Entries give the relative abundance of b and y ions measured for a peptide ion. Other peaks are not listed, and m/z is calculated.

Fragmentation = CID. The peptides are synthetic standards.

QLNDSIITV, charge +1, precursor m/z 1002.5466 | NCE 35
356.193, Intensität 444 (b3)
471.220, Intensität 1111 (b4)
558.252, Intensität 667 (b5)
671.336, Intensität 5557 (b6)
761.404, Intensität 555 (y7)
784.420, Intensität 10000 (b7)
885.468, Intensität 5444 (b8)

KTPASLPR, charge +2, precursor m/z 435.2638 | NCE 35
230.150, Intensität 1757 (b2)
320.692, Intensität 3242 (y6 2+)
371.216, Intensität 3242 (y7 2+)
385.256, Intensität 135 (y3)
472.288, Intensität 405 (y4)
543.325, Intensität 270 (y5)
640.378, Intensität 10000 (y6)
741.425, Intensität 2568 (y7)

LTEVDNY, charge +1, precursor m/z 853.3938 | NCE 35
296.124, Intensität 595 (y2)
344.182, Intensität 2620 (b3)
411.151, Intensität 1904 (y3)
443.250, Intensität 4524 (b4)
510.219, Intensität 4048 (y4)
558.277, Intensität 9521 (b5)
639.262, Intensität 3928 (y5)
672.320, Intensität 10000 (b6)
740.310, Intensität 476 (y6)

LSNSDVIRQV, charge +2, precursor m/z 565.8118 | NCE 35
201.123, Intensität 816 (b2)
246.145, Intensität 919 (y2)
315.166, Intensität 408 (b3)
402.246, Intensität 10000 (y3)
443.243, Intensität 612 (b8 2+)
465.754, Intensität 1428 (y8 2+)
507.272, Intensität 7651 (b9 2+)
509.270, Intensität 1021 (y9 2+)
515.330, Intensität 7349 (y4)
517.225, Intensität 2754 (b5)
614.398, Intensität 3469 (y5)
616.294, Intensität 2142 (b6)
729.425, Intensität 5308 (y6)
816.457, Intensität 1938 (y7)
885.479, Intensität 3774 (b8)
930.500, Intensität 2142 (y8)
1013.537, Intensität 510 (b9)
1017.532, Intensität 510 (y9)